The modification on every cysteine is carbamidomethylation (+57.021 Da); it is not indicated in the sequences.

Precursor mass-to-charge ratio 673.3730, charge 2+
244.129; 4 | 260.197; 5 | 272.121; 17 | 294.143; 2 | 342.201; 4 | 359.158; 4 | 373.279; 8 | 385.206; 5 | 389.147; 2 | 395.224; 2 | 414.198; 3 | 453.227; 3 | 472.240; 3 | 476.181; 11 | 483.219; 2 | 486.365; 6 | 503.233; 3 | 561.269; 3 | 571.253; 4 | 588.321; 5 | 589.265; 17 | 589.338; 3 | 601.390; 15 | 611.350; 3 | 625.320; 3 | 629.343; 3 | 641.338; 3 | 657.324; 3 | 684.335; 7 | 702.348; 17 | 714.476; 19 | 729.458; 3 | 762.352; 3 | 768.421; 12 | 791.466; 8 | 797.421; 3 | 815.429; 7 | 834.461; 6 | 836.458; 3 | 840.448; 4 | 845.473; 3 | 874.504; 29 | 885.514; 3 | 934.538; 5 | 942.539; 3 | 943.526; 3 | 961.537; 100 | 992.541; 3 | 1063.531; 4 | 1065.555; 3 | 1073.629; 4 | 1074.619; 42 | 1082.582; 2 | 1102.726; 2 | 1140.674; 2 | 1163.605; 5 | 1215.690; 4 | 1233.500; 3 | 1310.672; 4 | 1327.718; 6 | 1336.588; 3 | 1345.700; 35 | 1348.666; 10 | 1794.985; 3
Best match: DGVISCLDLILK
Estimated probability: 0.99
Precursor mass error: -0.6 ppm | Matched intensity: 52% | Bond coverage: 8 of 11 | Stretches of unproven order: D1-V3, L11-K12
What each peak is:
  244.129 a3+
  260.197 y2+
  272.121 b3+
  342.201 int(LDL)
  373.279 y3+
  385.206 b4+
  389.147 int(CLD)
  472.240 b5+
  476.181 int(SCLD)
  486.365 y4+
  601.390 y5+
  714.476 y6+
  874.504 y7+
  943.526 y8-H2O+
  961.537 y8+
  1074.619 y9+

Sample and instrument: The sample analysed here came from Mus musculus. Conditions of this sample: treatment: proximity-dependent biotinylation of Lima1 interactors; extract: anti-biotin antibody enrichment of biotinylated peptides. Proteins were cut into peptides with trypsin. The experiment used timsTOF Pro as its mass spectrometer. Fragments with a clear isotope pattern were recalculated as singly charged ions.